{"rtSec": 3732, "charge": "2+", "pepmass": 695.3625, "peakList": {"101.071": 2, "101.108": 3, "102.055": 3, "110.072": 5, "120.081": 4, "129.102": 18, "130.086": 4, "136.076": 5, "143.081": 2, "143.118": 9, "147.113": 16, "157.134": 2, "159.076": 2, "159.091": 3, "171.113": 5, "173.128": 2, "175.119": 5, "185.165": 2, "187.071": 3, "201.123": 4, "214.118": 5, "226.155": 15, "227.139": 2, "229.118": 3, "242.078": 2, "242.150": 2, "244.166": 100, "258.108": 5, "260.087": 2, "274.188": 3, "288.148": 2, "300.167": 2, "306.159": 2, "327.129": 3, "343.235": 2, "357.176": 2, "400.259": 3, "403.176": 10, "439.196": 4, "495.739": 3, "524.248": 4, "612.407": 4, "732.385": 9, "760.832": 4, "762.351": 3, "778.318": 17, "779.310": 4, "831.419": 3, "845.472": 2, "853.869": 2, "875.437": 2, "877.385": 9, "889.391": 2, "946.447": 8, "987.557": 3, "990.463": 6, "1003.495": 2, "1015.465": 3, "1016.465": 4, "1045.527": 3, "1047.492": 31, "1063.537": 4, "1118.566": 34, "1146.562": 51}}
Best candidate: MRDPYDVLGVPK
Est. probability: 99%
Modifications: none; Elemental formula: C62H100N16O18S; Theoretical neutral mass: 1388.7122 Da; Precursor mass error: -1.3 ppm; Share of listed intensity explained: 74%; Cleavages seen: 8 of 11; Observed mass: 1388.710 Da
Interpreted peaks: 101.108 immonium K, 129.102 y1-H2O, 130.086 y1-NH3, 136.076 immonium Y, 143.118 internal LG-CO, 147.113 y1, 171.113 internal LG, 226.155 y2-H2O, 227.139 y2-NH3, 244.166 y2, 288.148 b2, 343.235 y3, 400.259 y4, 403.176 b3, 439.196 b7++, 495.739 b8++, 524.248 b9++, 612.407 y6, 778.318 b6, 877.385 b7, 987.557 y9, 990.463 b8, 1047.492 b9, 1118.566 a10, 1146.562 b10

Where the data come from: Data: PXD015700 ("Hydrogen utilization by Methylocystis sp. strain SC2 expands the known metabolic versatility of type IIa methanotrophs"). Species sampled: Methylocystis hydrogenophila. Conditions of this sample: strain: SC2; material: cells. For digestion, trypsin was used. For these measurements the instrument was Q Exactive.